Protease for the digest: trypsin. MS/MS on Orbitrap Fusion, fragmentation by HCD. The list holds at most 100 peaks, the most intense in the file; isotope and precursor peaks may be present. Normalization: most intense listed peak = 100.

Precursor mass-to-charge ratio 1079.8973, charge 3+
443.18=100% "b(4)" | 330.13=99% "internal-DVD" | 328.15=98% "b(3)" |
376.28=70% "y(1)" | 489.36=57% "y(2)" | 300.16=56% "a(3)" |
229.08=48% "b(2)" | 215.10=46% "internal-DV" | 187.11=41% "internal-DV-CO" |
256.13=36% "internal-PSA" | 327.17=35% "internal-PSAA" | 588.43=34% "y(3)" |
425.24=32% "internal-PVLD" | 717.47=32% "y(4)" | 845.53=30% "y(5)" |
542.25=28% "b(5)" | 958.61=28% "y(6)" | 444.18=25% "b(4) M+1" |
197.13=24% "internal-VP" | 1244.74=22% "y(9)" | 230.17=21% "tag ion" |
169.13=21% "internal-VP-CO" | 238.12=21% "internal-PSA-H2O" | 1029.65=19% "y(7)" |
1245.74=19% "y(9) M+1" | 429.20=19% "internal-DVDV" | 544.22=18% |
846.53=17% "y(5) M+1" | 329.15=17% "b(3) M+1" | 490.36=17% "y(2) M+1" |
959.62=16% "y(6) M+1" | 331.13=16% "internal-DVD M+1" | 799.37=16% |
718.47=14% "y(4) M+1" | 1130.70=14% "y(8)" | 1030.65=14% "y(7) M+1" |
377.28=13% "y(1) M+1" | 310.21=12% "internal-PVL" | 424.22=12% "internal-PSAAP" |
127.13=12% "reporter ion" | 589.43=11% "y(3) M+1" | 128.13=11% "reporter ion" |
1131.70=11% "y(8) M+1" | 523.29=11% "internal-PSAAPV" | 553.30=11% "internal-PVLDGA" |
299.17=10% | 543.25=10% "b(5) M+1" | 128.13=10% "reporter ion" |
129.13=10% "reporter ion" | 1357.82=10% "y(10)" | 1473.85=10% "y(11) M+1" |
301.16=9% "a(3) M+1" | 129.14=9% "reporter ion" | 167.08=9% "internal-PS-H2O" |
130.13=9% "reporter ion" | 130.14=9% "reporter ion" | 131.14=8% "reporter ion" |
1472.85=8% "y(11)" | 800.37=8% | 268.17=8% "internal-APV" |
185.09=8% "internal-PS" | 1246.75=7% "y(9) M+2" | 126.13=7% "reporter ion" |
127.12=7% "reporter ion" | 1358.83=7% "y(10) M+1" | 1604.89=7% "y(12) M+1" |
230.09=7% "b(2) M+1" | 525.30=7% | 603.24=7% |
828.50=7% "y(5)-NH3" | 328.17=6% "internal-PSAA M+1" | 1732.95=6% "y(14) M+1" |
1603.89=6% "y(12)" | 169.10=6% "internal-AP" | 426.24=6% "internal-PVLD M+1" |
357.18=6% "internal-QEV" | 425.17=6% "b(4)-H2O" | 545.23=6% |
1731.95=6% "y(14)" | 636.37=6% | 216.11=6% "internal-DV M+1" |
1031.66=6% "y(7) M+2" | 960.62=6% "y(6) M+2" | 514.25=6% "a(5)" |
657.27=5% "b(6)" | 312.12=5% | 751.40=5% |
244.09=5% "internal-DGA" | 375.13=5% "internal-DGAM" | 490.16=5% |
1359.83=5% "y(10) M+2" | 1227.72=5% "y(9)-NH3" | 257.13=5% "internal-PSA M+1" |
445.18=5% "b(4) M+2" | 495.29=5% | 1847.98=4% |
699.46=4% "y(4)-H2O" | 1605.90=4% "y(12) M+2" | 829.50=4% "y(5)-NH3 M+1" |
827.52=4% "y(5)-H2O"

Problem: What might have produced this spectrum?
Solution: {"[Acetyl]-ADVDVDVPSAAPVLDGAMDINTALQEVLK[TMT6plex]": "99%"}

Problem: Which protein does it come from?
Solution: Small ribosomal subunit protein eS12 (RpS12, P80455), residues 2 to 30; the same sequence is also encoded elsewhere (other genes: 1).

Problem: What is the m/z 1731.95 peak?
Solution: The ion y(14) gives the peak at m/z 1731.95; it corresponds to the last 14 residues (GAMDINTALQEVLK), charge 1+.